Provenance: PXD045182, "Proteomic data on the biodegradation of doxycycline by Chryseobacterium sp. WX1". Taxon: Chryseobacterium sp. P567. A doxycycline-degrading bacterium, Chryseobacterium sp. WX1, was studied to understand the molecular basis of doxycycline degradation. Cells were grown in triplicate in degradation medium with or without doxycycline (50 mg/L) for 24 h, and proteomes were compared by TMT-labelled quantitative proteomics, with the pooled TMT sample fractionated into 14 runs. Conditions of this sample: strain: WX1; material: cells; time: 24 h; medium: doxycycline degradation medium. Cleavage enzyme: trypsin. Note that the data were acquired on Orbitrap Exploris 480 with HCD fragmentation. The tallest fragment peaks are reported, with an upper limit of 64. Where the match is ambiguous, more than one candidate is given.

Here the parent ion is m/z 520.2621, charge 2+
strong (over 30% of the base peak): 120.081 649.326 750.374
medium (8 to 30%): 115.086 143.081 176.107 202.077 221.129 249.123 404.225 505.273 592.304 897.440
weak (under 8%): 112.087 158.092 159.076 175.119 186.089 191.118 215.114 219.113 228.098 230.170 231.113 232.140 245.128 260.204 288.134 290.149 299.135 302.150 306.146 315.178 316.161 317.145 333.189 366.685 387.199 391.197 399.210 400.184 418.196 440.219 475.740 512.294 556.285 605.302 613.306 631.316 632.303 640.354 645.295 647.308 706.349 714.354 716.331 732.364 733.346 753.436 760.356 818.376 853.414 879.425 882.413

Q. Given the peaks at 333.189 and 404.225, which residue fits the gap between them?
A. A residue mass of 71.037, that of alanine (A), matches the observed gap of 71.036.

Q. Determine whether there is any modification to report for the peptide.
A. The answer is no.

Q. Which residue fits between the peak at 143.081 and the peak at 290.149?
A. The spacing of 147.068 matches phenylalanine (F), whose residue mass is 147.068.

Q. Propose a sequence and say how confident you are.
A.
  AAFTGSTATGR | high

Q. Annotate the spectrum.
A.
* 112.087 = imm R-17
* 115.086 = a2
* 120.081 = imm F
* 143.081 = b2
* 158.092 = y1-17
* 159.076 = int. TG
* 175.119 = y1
* 191.118 = int. AF-28
* 215.114 = y2-17
* 219.113 = int. AF
* 221.129 = int. FT-28
* 231.113 = int. FT-18
* 232.140 = y2
* 249.123 = int. FT
* 288.134 = int. FTG-18
* 290.149 = b3
* 306.146 = int. FTG
* 315.178 = y3-18
* 316.161 = y3-17
* 317.145 = int. GSTA
* 333.189 = y3
* 366.685 = y8-18(2+)
* 387.199 = y4-17
* 391.197 = b4
* 404.225 = y4
* 440.219 = y9-18(2+)
* 475.740 = y10-18(2+)
* 505.273 = y5
* 592.304 = y6
* 631.316 = y7-18
* 632.303 = y7-17
* 649.326 = y7
* 732.364 = y8-18
* 733.346 = y8-17
* 750.374 = y8
* 879.425 = y9-18
* 897.440 = y9

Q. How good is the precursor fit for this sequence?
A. By calculation the m/z is 520.2620, which means an error of +0.2 ppm.

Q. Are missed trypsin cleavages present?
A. It has none.

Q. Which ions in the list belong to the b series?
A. b2, b3 and b4.